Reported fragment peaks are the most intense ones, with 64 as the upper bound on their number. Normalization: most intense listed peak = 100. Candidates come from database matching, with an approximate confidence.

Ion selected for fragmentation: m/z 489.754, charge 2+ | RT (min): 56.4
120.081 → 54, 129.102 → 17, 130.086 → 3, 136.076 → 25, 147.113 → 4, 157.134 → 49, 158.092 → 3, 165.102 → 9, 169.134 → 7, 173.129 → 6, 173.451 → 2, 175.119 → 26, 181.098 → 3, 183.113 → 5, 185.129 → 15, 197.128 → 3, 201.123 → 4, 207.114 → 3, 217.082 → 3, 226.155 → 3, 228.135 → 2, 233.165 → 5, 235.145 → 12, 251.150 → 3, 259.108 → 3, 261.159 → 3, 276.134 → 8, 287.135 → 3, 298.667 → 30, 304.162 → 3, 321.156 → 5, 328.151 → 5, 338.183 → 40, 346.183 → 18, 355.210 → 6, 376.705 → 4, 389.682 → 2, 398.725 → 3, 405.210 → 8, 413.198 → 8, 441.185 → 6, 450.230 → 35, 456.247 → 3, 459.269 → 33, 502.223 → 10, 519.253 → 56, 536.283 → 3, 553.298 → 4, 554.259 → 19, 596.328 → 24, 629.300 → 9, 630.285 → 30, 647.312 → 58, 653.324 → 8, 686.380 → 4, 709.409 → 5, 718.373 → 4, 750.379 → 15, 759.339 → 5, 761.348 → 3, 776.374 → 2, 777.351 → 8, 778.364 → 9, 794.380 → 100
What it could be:
  ALFQNTER 0.99
Formula: C42H67N13O14; Calculated mass: 977.4930 Da; Backbone bonds with an ion: 6 of 7; Taxon: Homo sapiens; Order not shown by the fragments: A1-L2
Fragment matches: 120.081 F immonium | 157.134 a2 | 158.092 y1-NH3 | 175.119 y1 | 185.129 b2 | 233.165 int(LF-CO) | 261.159 int(LF) | 276.134 int(FQ) | 287.135 y2-NH3 | 304.162 y2 | 405.210 y3 | 502.223 y4-NH3 | 519.253 y4 | 629.300 y5-H2O | 630.285 y5-NH3 | 647.312 y5 | 776.374 y6-H2O | 777.351 y6-NH3 | 794.380 y6

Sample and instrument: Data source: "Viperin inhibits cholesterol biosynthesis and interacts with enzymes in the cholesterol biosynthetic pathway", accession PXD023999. Taxonomy: Homo sapiens. Experimental condition: strain: HEK293T; material: cells; genotype: 3x-FLAG-viperin overexpression; treatment: anti-FLAG pull-down; extract: anti-FLAG immunoprecipitation. Cleavage enzyme: trypsin. Instrument = Orbitrap Fusion; fragmentation = HCD.